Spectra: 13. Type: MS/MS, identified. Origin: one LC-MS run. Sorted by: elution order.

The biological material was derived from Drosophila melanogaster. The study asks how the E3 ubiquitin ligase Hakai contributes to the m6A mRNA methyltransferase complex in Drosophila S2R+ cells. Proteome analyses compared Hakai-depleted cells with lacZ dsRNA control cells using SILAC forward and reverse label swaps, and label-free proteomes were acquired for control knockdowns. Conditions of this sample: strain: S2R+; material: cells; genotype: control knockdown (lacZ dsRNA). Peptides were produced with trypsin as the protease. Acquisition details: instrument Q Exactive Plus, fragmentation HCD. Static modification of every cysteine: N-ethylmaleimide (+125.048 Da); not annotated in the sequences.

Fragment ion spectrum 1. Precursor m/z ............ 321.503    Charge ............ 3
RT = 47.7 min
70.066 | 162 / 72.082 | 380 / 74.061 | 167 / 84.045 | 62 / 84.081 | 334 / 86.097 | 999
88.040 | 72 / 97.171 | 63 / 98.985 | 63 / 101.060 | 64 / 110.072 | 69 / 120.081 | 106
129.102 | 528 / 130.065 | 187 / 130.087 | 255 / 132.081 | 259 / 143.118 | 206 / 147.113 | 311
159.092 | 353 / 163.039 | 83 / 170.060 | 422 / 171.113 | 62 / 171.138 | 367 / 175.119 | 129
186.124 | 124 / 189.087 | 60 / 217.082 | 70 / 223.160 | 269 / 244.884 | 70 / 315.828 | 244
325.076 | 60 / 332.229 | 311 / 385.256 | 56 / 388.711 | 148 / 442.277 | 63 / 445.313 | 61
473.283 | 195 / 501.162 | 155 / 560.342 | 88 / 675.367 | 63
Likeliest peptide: WTDDLGKK
Certainty: 0.99
Modifications: none
Explained intensity: 61%
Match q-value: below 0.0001
Observed mass: 961.487 Da
Peak assignments: [(74.06, "y1 2+"), (84.08, "immonium K-NH3"), (86.10, "immonium L/I"), (88.04, "immonium D"), (129.10, "y1-H2O"), (130.09, "y1-NH3"), (143.12, "LG-CO internal"), (147.11, "y1"), (159.09, "immonium W"), (171.11, "LG internal"), (186.12, "GK internal"), (189.09, "TD-CO internal"), (217.08, "TD internal"), (223.16, "y4 2+"), (315.83, "precursor-NH3 3+"), (332.23, "y3"), (388.71, "y7 2+"), (445.31, "y4"), (560.34, "y5"), (675.37, "y6")]

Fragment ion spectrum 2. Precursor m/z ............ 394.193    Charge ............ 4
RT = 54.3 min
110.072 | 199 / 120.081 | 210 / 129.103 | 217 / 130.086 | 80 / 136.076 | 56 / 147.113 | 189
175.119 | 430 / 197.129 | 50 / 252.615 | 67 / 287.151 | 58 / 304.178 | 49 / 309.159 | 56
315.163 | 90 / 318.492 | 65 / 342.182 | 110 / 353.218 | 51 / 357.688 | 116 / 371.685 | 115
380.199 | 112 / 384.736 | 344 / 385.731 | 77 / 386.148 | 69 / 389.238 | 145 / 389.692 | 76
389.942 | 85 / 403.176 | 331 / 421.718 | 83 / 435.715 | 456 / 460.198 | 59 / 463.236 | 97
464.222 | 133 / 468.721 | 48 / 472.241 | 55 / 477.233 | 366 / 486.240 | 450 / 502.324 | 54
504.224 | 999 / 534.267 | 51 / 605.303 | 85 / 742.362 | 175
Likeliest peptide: FRTEAHQTVTCR
Certainty: 0.99
Modifications: only the fixed ones
Explained intensity: 65%
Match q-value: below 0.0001
From protein: RNA cytidine acetyltransferase (l(1)G0020, Q9W3C1)
Residues: 168-179
Observed mass: 1572.743 Da
Peak assignments: [(110.07, "immonium H"), (120.08, "immonium F"), (175.12, "y1"), (252.62, "y3 2+"), (287.15, "b2-NH3"), (304.18, "b2"), (371.69, "b6 2+"), (386.15, "y2-NH3"), (389.69, "precursor-H2O 4+"), (389.94, "precursor-H2O 4+ 13C"), (403.18, "y2"), (435.72, "b7 2+"), (477.23, "b8-H2O 2+"), (486.24, "b8 2+"), (504.22, "y3"), (534.27, "b4"), (605.30, "b5"), (742.36, "b6")]

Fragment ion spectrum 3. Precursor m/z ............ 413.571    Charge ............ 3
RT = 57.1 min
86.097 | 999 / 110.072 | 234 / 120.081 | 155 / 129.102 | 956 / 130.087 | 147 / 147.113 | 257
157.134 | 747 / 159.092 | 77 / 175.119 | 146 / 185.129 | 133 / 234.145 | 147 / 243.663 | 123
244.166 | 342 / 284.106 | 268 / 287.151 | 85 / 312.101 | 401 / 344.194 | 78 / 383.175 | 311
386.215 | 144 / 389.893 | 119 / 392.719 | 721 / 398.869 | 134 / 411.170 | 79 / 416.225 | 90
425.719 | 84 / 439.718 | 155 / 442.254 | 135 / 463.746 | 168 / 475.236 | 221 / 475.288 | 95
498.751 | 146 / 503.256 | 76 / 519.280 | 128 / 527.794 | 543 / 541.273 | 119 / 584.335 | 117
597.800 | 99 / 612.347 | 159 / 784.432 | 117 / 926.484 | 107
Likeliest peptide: ALKWQHLQSK
Certainty: 0.99
Modifications: none
Explained intensity: 56%
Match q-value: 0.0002
Observed mass: 1237.691 Da
Peak assignments: [(86.10, "immonium L/I"), (110.07, "immonium H"), (129.10, "y1-H2O"), (130.09, "y1-NH3"), (147.11, "y1"), (157.13, "a2"), (159.09, "immonium W"), (185.13, "b2"), (234.15, "y2"), (344.19, "y3-H2O"), (389.89, "y9 3+"), (463.75, "y7 2+"), (475.29, "y4"), (519.28, "y8-NH3 2+"), (527.79, "y8 2+"), (584.34, "y9 2+"), (612.35, "y5"), (926.48, "y7")]

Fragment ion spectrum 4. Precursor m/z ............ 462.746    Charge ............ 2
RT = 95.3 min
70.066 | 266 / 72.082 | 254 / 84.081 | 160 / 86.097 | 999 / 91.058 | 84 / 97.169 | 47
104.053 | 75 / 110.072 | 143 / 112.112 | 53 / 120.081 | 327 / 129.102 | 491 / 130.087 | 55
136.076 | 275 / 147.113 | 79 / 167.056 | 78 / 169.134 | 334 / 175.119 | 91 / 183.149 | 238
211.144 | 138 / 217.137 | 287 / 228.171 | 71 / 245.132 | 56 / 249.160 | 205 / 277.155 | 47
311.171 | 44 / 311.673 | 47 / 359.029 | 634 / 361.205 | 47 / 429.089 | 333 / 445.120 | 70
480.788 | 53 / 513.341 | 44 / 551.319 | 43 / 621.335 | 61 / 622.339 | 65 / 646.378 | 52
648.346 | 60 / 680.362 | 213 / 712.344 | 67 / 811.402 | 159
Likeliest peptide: LMEQYLK
Certainty: 0.98
Modifications: none
Explained intensity: 42%
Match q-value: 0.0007
From protein: Enhancer of mRNA-decapping protein 4 homolog (Ge-1, Q9VKK1)
Residues: 959-965
Observed mass: 923.477 Da
Peak assignments: [(84.08, "immonium K-NH3"), (86.10, "immonium L/I"), (104.05, "immonium M"), (129.10, "y1-H2O"), (130.09, "y1-NH3"), (136.08, "immonium Y"), (147.11, "y1"), (217.14, "a2"), (245.13, "b2"), (551.32, "y4"), (680.36, "y5"), (811.40, "y6")]

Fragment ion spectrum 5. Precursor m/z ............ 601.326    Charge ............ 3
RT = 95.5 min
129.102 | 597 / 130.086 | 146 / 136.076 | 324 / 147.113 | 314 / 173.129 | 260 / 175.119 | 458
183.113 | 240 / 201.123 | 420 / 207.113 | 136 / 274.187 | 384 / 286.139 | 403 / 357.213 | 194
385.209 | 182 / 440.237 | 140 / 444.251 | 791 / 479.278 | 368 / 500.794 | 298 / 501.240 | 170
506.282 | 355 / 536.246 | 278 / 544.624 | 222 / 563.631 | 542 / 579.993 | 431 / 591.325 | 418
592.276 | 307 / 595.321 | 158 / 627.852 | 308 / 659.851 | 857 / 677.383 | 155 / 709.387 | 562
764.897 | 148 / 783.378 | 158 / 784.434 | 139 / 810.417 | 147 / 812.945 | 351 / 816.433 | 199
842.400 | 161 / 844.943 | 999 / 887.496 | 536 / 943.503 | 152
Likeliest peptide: IGDVVHKDKFM(ox)IEVR
Certainty: 0.99
Modifications: oxidation on M11
Explained intensity: 57%
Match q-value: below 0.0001
Observed mass: 1800.956 Da
Peak assignments: [(175.12, "y1"), (274.19, "y2"), (286.14, "b3"), (357.21, "a4"), (385.21, "b4"), (506.28, "y12 3+"), (544.62, "y13 3+"), (563.63, "y14 3+"), (579.99, "precursor-CH4SO 3+"), (591.33, "y9 2+"), (595.32, "precursor-H2O 3+"), (627.85, "y10-CH4SO 2+"), (659.85, "y10 2+"), (677.38, "y11-CH4SO 2+"), (709.39, "y11 2+"), (764.90, "b13 2+"), (784.43, "y13-CH4SO 2+"), (810.42, "y6"), (812.95, "y14-CH4SO 2+"), (816.43, "y13 2+"), (844.94, "y14 2+")]

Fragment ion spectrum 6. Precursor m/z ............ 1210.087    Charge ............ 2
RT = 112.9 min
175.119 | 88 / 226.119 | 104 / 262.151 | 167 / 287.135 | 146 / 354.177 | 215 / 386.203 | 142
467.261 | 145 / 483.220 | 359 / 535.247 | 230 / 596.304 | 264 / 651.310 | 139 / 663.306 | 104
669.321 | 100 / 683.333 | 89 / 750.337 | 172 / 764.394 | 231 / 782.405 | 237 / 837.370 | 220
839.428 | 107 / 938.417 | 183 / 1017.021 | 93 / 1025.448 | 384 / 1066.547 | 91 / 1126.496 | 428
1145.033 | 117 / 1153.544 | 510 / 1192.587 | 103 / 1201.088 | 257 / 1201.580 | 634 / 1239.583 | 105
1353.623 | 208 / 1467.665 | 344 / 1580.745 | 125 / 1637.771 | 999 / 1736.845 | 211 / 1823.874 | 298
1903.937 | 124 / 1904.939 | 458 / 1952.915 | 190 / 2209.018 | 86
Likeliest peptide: IPQQESVGLNNLTSTSSQGSESR
Certainty: 0.99
Modifications: none
Explained intensity: 87%
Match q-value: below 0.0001
From protein: Eukaryotic translation initiation factor 4G1, isoform B (eIF4G1, A8DZ29)
Residues: 526-548
Observed mass: 2418.159 Da
Peak assignments: [(175.12, "y1"), (226.12, "PQ internal"), (262.15, "y2"), (354.18, "PQQ internal"), (467.26, "b4"), (483.22, "PQQE internal"), (535.25, "y5"), (596.30, "b5"), (663.31, "y6"), (669.32, "PQQESV internal"), (683.33, "b6"), (750.34, "y7"), (764.39, "b7-H2O"), (782.41, "b7"), (837.37, "y8"), (839.43, "b8"), (938.42, "y9"), (1025.45, "y10"), (1066.55, "b10"), (1126.50, "y11"), (1145.03, "y22-NH3 2+"), (1153.54, "y22 2+"), (1201.09, "precursor-H2O 2+"), (1201.58, "precursor-NH3 2+"), (1239.58, "y12"), (1353.62, "y13"), (1467.67, "y14"), (1580.75, "y15"), (1637.77, "y16"), (1736.85, "y17"), (1823.87, "y18"), (1952.92, "y19"), (2209.02, "y21")]

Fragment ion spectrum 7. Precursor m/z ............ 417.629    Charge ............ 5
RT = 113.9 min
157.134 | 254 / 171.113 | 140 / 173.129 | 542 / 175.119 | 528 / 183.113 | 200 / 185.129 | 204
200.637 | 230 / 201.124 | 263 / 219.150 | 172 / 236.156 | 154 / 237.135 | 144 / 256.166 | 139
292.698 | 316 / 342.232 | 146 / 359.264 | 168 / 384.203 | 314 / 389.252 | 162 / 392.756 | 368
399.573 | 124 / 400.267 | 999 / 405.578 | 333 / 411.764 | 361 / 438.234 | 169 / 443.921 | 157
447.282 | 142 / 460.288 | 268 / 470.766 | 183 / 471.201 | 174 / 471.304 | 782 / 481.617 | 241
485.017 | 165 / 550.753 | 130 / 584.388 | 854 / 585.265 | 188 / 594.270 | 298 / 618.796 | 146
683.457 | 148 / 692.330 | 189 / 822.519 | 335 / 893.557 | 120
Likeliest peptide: FVHFVGHM(ox)ESITVLAPKR
Certainty: 0.99
Modifications: oxidation on M8
Explained intensity: 68%
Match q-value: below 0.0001
From protein: Adipocyte plasma membrane-associated protein Hemomucin (Hmu, Q9VB46)
Residues: 340-357
Observed mass: 2083.109 Da
Peak assignments: [(157.13, "LA-CO internal"), (173.13, "SI-CO internal"), (175.12, "y1"), (183.11, "SI-H2O internal"), (185.13, "LA internal"), (200.64, "y3 2+"), (201.12, "SI internal"), (219.15, "a2"), (236.16, "y4 2+"), (237.14, "VH internal"), (292.70, "y5 2+"), (342.23, "y6 2+"), (384.20, "b3"), (392.76, "y7 2+"), (400.27, "y3"), (471.30, "y4"), (550.75, "b9 2+"), (584.39, "y5"), (585.27, "b10-H2O 2+"), (594.27, "b10 2+"), (683.46, "y6"), (692.33, "b12-H2O 2+")]

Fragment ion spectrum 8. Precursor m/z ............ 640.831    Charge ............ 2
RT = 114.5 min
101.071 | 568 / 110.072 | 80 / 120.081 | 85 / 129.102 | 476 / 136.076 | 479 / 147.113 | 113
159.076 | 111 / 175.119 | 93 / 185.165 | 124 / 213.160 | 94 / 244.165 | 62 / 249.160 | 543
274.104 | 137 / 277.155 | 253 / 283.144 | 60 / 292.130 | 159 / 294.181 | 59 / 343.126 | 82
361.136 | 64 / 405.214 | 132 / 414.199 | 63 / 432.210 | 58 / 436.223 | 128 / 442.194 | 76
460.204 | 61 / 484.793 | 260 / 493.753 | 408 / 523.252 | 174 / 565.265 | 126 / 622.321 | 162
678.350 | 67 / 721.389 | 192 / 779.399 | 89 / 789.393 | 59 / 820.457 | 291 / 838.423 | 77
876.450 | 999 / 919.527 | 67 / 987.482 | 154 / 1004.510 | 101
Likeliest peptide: LYQPTLESMAK
Certainty: 0.99
Modifications: none
Explained intensity: 65%
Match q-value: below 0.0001
From protein: 26S proteasome non-ATPase regulatory subunit 2 (Rpn1, Q9VW54)
Residues: 68-78
Observed mass: 1279.647 Da
Peak assignments: [(101.07, "immonium Q"), (129.10, "y1-H2O"), (136.08, "immonium Y"), (147.11, "y1"), (249.16, "a2"), (277.16, "b2"), (292.13, "YQ internal"), (405.21, "b3"), (436.22, "y4"), (493.75, "y9-H2O 2+"), (565.27, "y5"), (678.35, "y6"), (779.40, "y7"), (876.45, "y8"), (987.48, "y9-NH3"), (1004.51, "y9")]

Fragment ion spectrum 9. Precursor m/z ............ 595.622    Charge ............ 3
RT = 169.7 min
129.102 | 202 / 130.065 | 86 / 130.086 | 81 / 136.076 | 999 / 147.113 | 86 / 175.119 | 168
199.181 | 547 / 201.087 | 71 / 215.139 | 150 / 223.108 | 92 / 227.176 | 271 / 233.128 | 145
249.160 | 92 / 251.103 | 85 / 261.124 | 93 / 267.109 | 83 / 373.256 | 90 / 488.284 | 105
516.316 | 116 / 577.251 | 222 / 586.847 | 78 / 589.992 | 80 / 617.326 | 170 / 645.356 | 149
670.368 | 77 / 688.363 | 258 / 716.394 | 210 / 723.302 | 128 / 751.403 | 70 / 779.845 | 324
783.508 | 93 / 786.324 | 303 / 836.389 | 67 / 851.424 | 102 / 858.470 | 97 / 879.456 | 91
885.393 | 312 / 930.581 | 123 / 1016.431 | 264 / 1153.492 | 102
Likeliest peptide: LLLYEHMVGYCYR
Certainty: 0.99
Modifications: only the fixed ones
Explained intensity: 55%
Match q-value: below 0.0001
From protein: Protein purity of essence (poe, Q9VLT5)
Residues: 1379-1391
Observed mass: 1783.844 Da
Peak assignments: [(136.08, "immonium Y"), (175.12, "y1"), (199.18, "a2"), (227.18, "b2"), (267.11, "EH internal"), (577.25, "y8 2+"), (723.30, "y10 2+"), (779.85, "y11 2+"), (786.32, "y5"), (836.39, "y12 2+"), (885.39, "y6"), (1016.43, "y7"), (1153.49, "y8")]

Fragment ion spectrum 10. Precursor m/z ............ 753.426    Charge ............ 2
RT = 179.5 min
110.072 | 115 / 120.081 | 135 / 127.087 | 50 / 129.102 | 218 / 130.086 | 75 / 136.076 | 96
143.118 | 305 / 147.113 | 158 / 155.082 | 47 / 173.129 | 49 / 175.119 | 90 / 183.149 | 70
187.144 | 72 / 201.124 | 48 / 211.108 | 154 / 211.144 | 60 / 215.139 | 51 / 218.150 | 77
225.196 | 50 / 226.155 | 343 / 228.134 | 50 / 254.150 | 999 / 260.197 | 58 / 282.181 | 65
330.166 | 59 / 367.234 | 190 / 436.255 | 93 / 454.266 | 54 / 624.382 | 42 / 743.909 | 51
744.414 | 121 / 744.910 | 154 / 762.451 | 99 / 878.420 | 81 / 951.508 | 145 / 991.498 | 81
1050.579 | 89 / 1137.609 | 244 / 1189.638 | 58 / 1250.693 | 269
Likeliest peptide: RLFSWLLGSEVAK
Certainty: 0.90
Modifications: none
Explained intensity: 20%
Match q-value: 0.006
Observed mass: 1504.837 Da
Peak assignments: [(120.08, "immonium F"), (129.10, "y1-H2O"), (130.09, "y1-NH3"), (147.11, "y1"), (201.12, "y2-NH3"), (218.15, "y2"), (744.41, "precursor-H2O 2+"), (744.91, "precursor-NH3 2+"), (1189.64, "b10")]

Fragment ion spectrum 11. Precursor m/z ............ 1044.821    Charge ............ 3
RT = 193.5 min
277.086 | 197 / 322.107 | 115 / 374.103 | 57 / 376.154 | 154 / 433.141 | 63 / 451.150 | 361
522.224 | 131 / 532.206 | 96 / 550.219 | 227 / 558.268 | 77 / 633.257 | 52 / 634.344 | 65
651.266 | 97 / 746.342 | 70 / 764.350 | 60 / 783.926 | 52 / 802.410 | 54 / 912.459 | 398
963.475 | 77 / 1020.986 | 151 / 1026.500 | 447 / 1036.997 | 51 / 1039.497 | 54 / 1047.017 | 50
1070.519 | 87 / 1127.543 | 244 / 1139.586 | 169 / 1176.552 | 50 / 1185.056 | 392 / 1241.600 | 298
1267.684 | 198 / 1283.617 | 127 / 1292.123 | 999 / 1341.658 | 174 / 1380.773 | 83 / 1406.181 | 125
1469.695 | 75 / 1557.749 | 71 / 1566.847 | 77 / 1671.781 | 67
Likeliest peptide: SSM(ox)EVTLDNVDEDDWIKINPGTVGYYR
Certainty: 0.99
Modifications: oxidation on M3
Explained intensity: 92%
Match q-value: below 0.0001
Observed mass: 3131.441 Da
Peak assignments: [(277.09, "M(ox)E internal"), (322.11, "b3"), (376.15, "M(ox)EV internal"), (433.14, "b4-H2O"), (451.15, "b4"), (522.22, "a5"), (532.21, "b5-H2O"), (550.22, "b5"), (558.27, "y4"), (633.26, "b6-H2O"), (634.34, "y11 2+"), (651.27, "b6"), (746.34, "b7-H2O"), (764.35, "b7"), (783.93, "y13 2+"), (912.46, "y8"), (963.48, "y16 2+"), (1020.99, "y17 2+"), (1026.50, "y9"), (1070.52, "y18 2+"), (1127.54, "y19 2+"), (1139.59, "y10"), (1176.55, "y20-NH3 2+"), (1185.06, "y20 2+"), (1241.60, "y21 2+"), (1267.68, "y11"), (1283.62, "y22-NH3 2+"), (1292.12, "y22 2+"), (1341.66, "y23 2+"), (1380.77, "y12"), (1406.18, "y24 2+"), (1566.85, "y13")]

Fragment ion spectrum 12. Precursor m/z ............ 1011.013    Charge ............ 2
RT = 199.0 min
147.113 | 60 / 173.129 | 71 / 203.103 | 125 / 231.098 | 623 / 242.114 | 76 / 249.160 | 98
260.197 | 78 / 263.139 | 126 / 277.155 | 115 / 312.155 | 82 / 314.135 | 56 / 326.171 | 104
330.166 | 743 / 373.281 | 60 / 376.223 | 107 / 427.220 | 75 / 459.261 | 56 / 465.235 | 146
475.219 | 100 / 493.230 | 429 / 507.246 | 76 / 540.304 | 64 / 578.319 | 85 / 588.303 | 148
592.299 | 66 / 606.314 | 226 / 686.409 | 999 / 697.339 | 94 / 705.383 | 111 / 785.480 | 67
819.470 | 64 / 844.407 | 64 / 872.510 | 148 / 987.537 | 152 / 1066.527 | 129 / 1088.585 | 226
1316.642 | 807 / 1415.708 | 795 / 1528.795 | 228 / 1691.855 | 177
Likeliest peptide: TEVYIVCTDSVPSEILK
Certainty: 0.99
Modifications: only the fixed ones
Explained intensity: 90%
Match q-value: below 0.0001
Observed mass: 2020.011 Da
Peak assignments: [(147.11, "y1"), (203.10, "a2"), (231.10, "b2"), (249.16, "YI-CO internal"), (260.20, "y2"), (263.14, "VY internal"), (277.16, "YI internal"), (312.16, "b3-H2O"), (314.14, "PSE internal"), (330.17, "b3"), (373.28, "y3"), (376.22, "VYI internal"), (427.22, "PSEI internal"), (465.24, "a4"), (475.22, "b4-H2O"), (493.23, "b4"), (540.30, "PSEIL internal"), (578.32, "a5"), (588.30, "b5-H2O"), (606.31, "b5"), (686.41, "y6"), (705.38, "b6"), (785.48, "y7"), (872.51, "y8"), (987.54, "y9"), (1088.59, "y10"), (1316.64, "y11"), (1415.71, "y12"), (1528.80, "y13"), (1691.86, "y14")]

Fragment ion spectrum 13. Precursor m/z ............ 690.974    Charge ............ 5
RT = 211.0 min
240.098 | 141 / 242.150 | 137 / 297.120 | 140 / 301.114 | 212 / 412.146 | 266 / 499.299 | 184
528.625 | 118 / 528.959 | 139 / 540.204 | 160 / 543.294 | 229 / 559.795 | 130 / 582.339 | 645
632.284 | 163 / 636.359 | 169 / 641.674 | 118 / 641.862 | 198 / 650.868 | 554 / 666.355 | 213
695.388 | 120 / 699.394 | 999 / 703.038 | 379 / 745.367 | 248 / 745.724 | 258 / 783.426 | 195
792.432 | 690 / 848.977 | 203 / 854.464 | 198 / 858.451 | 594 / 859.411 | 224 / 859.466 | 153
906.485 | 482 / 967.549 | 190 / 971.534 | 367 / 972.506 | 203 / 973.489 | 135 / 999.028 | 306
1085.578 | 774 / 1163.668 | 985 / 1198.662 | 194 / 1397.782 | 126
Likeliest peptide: LLPHSFYINLQQGQDIWPHPVIAFHLNPR
Certainty: 0.90
Modifications: none
Explained intensity: 79%
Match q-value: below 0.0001
Observed mass: 3449.834 Da
Peak assignments: [(242.15, "LQ internal"), (301.11, "GQD internal"), (499.30, "y4"), (528.63, "y13 3+"), (528.96, "y13 3+ 13C"), (543.29, "b9 2+"), (582.34, "y10 2+"), (632.28, "PHSFY internal"), (636.36, "y5"), (650.87, "y11 2+"), (666.36, "y17 3+"), (695.39, "b6"), (699.39, "y12 2+"), (745.37, "PHSFYI internal"), (783.43, "y6"), (792.43, "y13 2+"), (848.98, "y14 2+"), (854.46, "y7"), (858.45, "b7"), (906.49, "y15 2+"), (967.55, "y8"), (971.53, "b8"), (999.03, "y17 2+"), (1085.58, "b9"), (1163.67, "y10"), (1198.66, "b10"), (1397.78, "y12")]